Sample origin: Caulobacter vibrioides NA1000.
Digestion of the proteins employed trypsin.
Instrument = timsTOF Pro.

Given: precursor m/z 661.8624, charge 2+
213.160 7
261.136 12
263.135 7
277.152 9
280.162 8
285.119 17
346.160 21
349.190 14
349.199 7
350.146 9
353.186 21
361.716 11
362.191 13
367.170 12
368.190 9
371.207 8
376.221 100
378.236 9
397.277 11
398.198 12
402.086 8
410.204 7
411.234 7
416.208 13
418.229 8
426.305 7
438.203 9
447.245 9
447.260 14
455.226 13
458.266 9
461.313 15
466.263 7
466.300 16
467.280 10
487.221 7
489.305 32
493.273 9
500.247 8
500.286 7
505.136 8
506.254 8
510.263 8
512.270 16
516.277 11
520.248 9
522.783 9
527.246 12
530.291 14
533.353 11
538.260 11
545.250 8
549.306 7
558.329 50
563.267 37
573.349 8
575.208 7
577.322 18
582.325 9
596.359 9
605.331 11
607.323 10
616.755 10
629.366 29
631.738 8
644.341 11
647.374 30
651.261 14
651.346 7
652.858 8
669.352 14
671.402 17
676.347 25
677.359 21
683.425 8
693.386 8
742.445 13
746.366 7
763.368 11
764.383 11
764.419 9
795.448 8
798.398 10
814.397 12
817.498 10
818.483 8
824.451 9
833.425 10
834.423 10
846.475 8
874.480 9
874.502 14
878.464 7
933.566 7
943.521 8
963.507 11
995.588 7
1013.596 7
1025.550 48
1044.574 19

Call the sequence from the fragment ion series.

From precursor m/z 661.8624 and charge 2+, the neutral mass comes to 1321.710 Da.

y fragments, read from the C-terminus, starting with one water and one proton (19.018):
y? 362.191: +343.173 = a gap (residues unknown)
y? 506.254: +144.063 = maybe G + S; order not shown
y? 563.267: +57.013 = G
y? 676.347: +113.080 = L/I
y? 763.368: +87.021 = S
y? 834.423: +71.055 = A
Subtract the last y ion from the whole peptide (MH+): 488.29 = a gap (residues unknown)

The b ions, taken from the N-terminus, build up from a proton (1.007):
b2 213.160: +212.153 = maybe L/I + V; order not shown
b3 376.221: +163.061 = Y
b4 489.305: +113.084 = L/I
b6 647.374: +158.069 = maybe A + S, or G + T; order not shown
b? 874.502: +227.128 = maybe A + R, or L/I + N, or Q + V; order not shown

From b 874.502, y 506.254 and the neutral mass: 57.03 = G
From b 874.502, y 362.191 and the neutral mass: 87.03 = S

The steps fix [gap 212.153]YLASLGGS[gap 343.173], where a mass stands for residues that they leave open. L is written for L/I.

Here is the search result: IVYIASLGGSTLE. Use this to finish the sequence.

212.153 = IV (calculated 212.152)
343.173 = TLE (calculated 343.174)
The peptide's calculated mass is 1321.713 Da.

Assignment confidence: 99%
Peak assignments:
m/z 376.221: b3
m/z 563.267: y6
m/z 489.305: b4
m/z 647.374: b6
m/z 629.366: b6-H2O
m/z 676.347: y7
m/z 1044.574: b11-H2O
m/z 461.313: a4
m/z 447.260: internal VYIA
m/z 874.502: b9
m/z 362.191: y3
m/z 742.445: b7-H2O
m/z 763.368: y8
m/z 834.423: y9
m/z 545.250: y6-H2O
m/z 652.858: precursor-H2O 2+
m/z 943.521: b10-H2O
m/z 506.254: y5
m/z 213.160: b2